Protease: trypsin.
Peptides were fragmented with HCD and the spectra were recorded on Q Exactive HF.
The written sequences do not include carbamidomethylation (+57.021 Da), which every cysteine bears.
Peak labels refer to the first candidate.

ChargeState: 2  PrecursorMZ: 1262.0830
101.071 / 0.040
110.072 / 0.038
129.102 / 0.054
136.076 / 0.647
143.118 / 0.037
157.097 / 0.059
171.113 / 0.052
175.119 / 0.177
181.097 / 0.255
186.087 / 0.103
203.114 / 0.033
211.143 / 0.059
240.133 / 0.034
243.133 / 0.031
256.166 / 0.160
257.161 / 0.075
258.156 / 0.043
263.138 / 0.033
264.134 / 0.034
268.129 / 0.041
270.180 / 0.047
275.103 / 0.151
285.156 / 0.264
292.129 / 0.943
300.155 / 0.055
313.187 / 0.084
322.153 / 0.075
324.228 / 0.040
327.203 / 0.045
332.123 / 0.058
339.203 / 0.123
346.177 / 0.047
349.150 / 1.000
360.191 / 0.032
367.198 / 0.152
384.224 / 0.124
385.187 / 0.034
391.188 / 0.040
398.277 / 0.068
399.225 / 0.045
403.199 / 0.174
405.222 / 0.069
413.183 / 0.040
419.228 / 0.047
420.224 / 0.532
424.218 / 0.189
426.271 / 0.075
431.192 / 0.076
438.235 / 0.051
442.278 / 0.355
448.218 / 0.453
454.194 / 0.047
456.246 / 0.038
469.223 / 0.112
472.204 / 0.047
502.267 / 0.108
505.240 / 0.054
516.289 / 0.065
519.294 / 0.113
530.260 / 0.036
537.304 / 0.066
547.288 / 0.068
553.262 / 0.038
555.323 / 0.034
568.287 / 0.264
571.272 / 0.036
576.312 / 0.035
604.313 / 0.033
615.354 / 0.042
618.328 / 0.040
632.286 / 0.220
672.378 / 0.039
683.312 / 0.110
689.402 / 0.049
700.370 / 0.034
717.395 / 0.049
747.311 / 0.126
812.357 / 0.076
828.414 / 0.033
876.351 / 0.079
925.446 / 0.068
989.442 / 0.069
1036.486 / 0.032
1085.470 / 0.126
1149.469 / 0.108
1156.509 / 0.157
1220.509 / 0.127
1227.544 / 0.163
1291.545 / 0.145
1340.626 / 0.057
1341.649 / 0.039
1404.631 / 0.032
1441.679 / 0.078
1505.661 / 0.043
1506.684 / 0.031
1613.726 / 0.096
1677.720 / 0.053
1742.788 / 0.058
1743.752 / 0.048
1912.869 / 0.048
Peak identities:
175.119 → y1 +R
322.153 → y2 +M[+15.9949]
469.223 → y3 +F
632.286 → y4 +Y
747.311 → y5 +D
876.351 → y6 +E
989.442 → y7 +L
1149.469 → y8 +C
1220.509 → y9 +A
1291.545 → y10 +A
1404.631 → y11 +L
1505.661 → y12 +T
1677.720 → y14 +GD
292.129 → b2 +YQ
349.150 → b3 +G
448.218 → b4 +V
547.288 → b5 +V
604.313 → b6 +G
717.395 → b7 +L
258.156 → y2-CH4SO
405.222 → y3-CH4SO
568.287 → y4-CH4SO
683.312 → y5-CH4SO
812.357 → y6-CH4SO
925.446 → y7-CH4SO
1085.470 → y8-CH4SO
1156.509 → y9-CH4SO
1227.544 → y10-CH4SO
1340.626 → y11-CH4SO
1441.679 → y12-CH4SO
1613.726 → y14-CH4SO
1912.869 → y17-CH4SO
275.103 → b2-NH3
332.123 → b3-NH3
431.192 → b4-NH3
530.260 → b5-NH3
700.370 → b7-NH3
828.414 → b8-H2O
264.134 → a2
420.224 → a4
519.294 → a5
576.312 → a6
689.402 → a7
129.102 → int(GV-CO)
143.118 → int(GL-CO)
157.097 → int(GV)
171.113 → int(GL)
186.087 → int(QG)
243.133 → int(LE)
256.166 → int(GVV)
270.180 → int(VGL)
285.156 → int(QGV)
300.155 → int(GLE)
313.187 → int(GVVG)
384.224 → int(QGVV)
399.225 → int(VGLE)
101.071 → immonium Q
136.076 → immonium Y
Proposed peptides:
1. YQGVVGLEGDTLAACLEDYFM[+15.9949]R (99%)
Theoretical neutral mass: 2522.1458 Da
Error: +2.3 ppm
Bond coverage: 19 of 21
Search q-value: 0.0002
Precursor neutral mass: 2522.151 Da
Order not fixed by the main ion series: Y1-Q2, G9-D10